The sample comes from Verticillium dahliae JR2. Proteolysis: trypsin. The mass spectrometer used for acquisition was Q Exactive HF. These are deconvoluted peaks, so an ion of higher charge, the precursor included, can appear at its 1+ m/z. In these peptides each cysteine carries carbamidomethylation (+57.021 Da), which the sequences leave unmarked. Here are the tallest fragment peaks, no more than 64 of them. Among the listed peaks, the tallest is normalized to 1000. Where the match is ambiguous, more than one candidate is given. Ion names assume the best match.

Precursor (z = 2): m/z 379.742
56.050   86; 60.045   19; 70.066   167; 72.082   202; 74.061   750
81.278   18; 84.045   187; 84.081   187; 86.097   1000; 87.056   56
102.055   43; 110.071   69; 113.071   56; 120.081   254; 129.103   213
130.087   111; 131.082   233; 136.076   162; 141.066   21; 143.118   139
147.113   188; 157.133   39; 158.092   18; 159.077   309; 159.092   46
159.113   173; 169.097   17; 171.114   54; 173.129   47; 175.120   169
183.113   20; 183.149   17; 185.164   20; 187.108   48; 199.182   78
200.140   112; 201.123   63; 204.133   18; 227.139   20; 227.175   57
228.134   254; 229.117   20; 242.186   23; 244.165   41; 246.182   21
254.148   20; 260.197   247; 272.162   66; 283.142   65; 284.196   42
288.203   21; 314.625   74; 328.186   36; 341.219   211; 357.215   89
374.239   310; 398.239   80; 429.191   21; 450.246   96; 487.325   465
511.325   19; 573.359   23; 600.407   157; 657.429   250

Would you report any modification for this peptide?
No, none to report.

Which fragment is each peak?
  147.113 y1
  260.197 y2
  374.239 y3
  487.325 y4
  244.165 y4++
  600.407 y5
  657.429 y6
  159.077 b2
  272.162 b3
  129.103 y1-H2O
  130.087 y1-NH3
  242.186 y2-H2O
  357.215 y3-NH3
  141.066 b2-H2O
  254.148 b3-H2O
  74.061 a1
  131.082 a2
  143.118 GL-CO internal
  171.114 GL internal
  199.182 LL-CO internal
  200.140 LN-CO internal
  227.175 LL internal
  228.134 LN internal
  284.196 GLL internal
  341.219 LLN internal
  398.239 GLLN internal
  84.081 Imm-K-NH3
  86.097 Imm-L/I
  87.056 Imm-N

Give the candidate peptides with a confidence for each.
  TGLLNLK - 99%

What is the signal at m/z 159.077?
The ion observed at m/z 159.077 is b2. It represents the first 2 residues (TG), charge 1+.

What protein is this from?
Hsp70-like protein (BJF96_g7884, A0A444SA49), residues 386 to 392.

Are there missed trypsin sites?
Zero.